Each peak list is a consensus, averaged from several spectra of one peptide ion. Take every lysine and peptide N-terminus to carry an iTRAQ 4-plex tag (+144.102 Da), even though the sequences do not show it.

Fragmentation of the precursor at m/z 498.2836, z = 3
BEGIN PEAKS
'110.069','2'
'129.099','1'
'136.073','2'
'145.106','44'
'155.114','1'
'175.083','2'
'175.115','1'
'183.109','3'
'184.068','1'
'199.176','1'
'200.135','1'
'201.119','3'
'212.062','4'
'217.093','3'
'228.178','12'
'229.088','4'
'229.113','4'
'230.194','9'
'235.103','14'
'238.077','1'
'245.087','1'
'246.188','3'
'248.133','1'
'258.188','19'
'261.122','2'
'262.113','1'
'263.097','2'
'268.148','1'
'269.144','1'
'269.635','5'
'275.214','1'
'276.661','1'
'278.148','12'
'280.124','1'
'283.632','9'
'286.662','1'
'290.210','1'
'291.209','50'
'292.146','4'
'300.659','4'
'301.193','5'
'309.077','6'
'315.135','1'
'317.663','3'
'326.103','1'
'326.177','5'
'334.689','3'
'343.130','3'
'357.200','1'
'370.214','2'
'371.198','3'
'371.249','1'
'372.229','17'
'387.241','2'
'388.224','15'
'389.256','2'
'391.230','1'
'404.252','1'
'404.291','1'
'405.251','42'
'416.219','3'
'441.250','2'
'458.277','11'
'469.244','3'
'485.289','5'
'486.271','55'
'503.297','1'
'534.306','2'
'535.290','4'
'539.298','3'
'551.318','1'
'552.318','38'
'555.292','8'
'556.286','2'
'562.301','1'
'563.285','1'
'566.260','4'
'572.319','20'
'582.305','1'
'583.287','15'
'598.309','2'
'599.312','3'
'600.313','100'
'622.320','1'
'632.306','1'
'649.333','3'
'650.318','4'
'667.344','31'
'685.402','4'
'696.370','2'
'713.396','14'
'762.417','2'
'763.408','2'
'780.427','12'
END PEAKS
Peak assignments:
y1 +K 291.209
y2 +N 405.251
y3 +F 552.318
y3++ 276.661
y4 +D 667.344
y5 +L 780.427
b1 +I 258.188
b2 +N 372.229
b3 +N 486.271
b4 +N 600.313
b5 +I 713.396
y2-H2O 387.241
y2-NH3 388.224
y3-H2O 534.306
y3-NH3 535.290
y3-NH3++ 268.148
y4-H2O 649.333
y4-NH3 650.318
y5-H2O 762.417
y5-NH3 763.408
b3-NH3 469.244
b4-H2O 582.305
b4-NH3 583.287
b5-NH3 696.370
a1 230.194
a3 458.277
a4 572.319
a5 685.402
int(LD-CO) 201.119
int(NN) 229.088
int(LD) 229.113
int(DF-CO) 235.103
int(FN) 262.113
int(DF) 263.097
int(NNN) 343.130
intact tag 145.106
Candidates: {"INNNILDFNK": 0.99}
Modified residues: only the fixed ones
Formula: C61[13C]6H109N17[15N]2O19
Share of listed intensity explained: 78%
Bond coverage: 9 of 9
Stretches of unproven order: none

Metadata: Species of origin: Plasmodium falciparum. Peptides were fragmented with HCD.